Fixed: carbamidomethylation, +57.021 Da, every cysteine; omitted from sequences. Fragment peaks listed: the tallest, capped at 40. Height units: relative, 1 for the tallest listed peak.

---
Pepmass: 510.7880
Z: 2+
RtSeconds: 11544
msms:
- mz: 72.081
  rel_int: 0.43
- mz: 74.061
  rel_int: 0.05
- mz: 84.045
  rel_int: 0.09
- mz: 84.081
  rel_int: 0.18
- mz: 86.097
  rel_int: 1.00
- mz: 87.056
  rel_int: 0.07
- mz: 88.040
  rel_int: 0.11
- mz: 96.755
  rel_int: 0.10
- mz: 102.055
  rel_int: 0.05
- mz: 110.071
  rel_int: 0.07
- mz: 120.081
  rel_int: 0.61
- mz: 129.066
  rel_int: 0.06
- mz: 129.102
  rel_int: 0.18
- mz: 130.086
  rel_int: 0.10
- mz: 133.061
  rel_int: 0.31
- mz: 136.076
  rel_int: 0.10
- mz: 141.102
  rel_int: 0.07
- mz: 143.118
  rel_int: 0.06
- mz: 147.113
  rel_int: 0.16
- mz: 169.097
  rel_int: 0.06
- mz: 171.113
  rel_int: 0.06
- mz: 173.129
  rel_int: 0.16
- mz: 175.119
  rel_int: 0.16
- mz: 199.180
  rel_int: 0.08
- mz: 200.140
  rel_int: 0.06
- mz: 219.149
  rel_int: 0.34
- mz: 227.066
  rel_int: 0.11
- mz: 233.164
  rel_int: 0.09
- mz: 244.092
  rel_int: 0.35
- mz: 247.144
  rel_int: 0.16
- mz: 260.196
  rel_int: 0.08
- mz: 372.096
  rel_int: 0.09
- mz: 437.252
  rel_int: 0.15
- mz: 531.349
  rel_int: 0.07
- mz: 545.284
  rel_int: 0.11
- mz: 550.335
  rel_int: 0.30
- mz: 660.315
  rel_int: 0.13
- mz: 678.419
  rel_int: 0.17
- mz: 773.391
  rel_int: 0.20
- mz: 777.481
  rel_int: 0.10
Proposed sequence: DQVFTAVLK (0.99)
Modified residues: none | Chemical formula: C47H77N11O14 | Calculated mass: 1019.5651 Da | Bonds covered: 5 of 8 | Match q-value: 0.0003 | Source protein: Actin-related protein 2/3 complex subunit 5 (TRIADDRAFT_53486, B3RPC6) | Order taken from the database: D1-Q2, T5-V7
Ions assigned:
147.113	y1
260.196	y2
531.349	y5
678.419	y6
777.481	y7
244.092	b2
129.102	y1-H2O
130.086	y1-NH3
227.066	b2-NH3
88.040	a1
143.118	internal AV-CO
171.113	internal AV
219.149	internal VF-CO
247.144	internal VF
72.081	imm(V)
74.061	imm(T)
84.045	imm(Q-NH3)
84.081	imm(K-NH3)
86.097	imm(L/I)
120.081	imm(F)

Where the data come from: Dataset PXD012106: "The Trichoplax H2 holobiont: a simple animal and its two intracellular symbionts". Material from Trichoplax sp. H2 was analysed. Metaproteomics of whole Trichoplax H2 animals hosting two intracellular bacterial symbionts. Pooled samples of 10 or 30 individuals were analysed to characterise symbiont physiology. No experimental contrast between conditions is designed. Proteolysis was carried out with trypsin. The measurements used Q Exactive as the mass spectrometer and HCD for fragmentation.